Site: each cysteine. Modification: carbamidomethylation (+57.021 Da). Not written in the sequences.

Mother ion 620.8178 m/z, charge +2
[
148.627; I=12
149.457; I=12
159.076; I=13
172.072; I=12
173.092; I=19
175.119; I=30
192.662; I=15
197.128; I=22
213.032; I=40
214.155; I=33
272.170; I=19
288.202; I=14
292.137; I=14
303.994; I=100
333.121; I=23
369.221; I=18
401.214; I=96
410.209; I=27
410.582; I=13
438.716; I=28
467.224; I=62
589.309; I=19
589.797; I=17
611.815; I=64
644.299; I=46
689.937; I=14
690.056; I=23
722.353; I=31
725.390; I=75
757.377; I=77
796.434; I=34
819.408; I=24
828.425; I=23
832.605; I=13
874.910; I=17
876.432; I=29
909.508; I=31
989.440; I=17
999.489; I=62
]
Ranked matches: {"QLGNAIQDPER": "99%"}
Modifications: none
Formula: C51H85N17O19
Mass error: +0.2 ppm
Backbone bonds with an ion: 7 of 10
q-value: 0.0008
Protein: Probable vesicular acetylcholine transporter-A (slc18a3a, Q08C75)
Location: 26-36
Protein's organism: Danio rerio
Measured neutral mass: 1239.621 Da
Assignments: 175.119 -> y1 | 401.214 -> y3 | 644.299 -> y5 | 757.377 -> y6 | 828.425 -> y7 | 999.489 -> y9 | 725.390 -> b7 | 467.224 -> b5-17 | 214.155 -> a2 | 611.815 -> prec-18(2+) | 172.072 -> internal-GN

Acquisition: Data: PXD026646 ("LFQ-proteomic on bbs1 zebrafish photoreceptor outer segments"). The sample analysed here came from Danio rerio. Recorded for this sample: material: photoreceptor outer segments (retina); genotype: bbs1 knockout; time: adult, 5 months; extract: sucrose gradient enriched outer segments. Protease used: trypsin. Fragmentation: HCD; instrument: Q Exactive HF.